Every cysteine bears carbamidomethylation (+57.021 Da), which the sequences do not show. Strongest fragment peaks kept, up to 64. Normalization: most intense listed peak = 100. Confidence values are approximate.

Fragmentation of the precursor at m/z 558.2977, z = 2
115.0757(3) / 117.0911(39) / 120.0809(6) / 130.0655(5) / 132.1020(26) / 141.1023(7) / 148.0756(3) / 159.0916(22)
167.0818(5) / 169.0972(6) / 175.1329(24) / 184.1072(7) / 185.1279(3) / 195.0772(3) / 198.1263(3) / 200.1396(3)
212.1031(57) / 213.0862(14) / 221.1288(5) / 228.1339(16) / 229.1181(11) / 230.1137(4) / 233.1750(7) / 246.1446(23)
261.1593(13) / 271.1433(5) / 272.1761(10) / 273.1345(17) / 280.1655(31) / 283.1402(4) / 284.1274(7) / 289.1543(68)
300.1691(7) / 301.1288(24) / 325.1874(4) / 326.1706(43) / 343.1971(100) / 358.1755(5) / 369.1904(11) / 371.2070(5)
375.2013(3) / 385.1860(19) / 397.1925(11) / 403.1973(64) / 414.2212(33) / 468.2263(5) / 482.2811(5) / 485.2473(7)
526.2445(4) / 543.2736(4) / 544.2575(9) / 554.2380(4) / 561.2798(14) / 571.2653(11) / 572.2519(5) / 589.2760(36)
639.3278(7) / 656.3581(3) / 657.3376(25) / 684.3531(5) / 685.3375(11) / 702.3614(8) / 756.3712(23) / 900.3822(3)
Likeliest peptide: [Formyl]-FLNWIAPNL
ID confidence: 0.45
Lower-ranked matches: other, 0.55
Peak labels: 343.1971 y3 | 289.1543 b2 | 403.1973 b3 | 212.1031 internal-PN | 326.1706 y3-NH3 | 589.2760 b4 | 132.1020 y1 | 301.1288 internal-NW | 756.3712 b6-NH3 | 246.1446 y2 | 159.0916 imm W | 385.1860 b3-H2O | 273.1345 internal-NW-CO | 228.1339 y2-H2O | 561.2798 a4 | 261.1593 a2 | 685.3375 b5-NH3 | 229.1181 y2-NH3 | 571.2653 b4-H2O | 272.1761 internal-WI-CO | 702.3614 b5 | 485.2473 internal-NWIA | 300.1691 internal-WI | 184.1072 internal-PN-CO | 141.1023 internal-AP-CO | 169.0972 internal-AP | 120.0809 imm F | 271.1433 b2-H2O | 572.2519 b4-NH3 | 371.2070 internal-WIA | 684.3531 b5-H2O | 325.1874 y3-H2O | 283.1402 internal-APN | 375.2013 a3 | 148.0756 a1 | 185.1279 internal-IA

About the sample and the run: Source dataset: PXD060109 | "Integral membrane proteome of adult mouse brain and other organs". The sample material stems from Mus musculus. Sample details: genotype: wild type; material: heart; extract: integral membrane fraction (carbonate-extracted); time: adult. Peptides were produced with trypsin as the protease.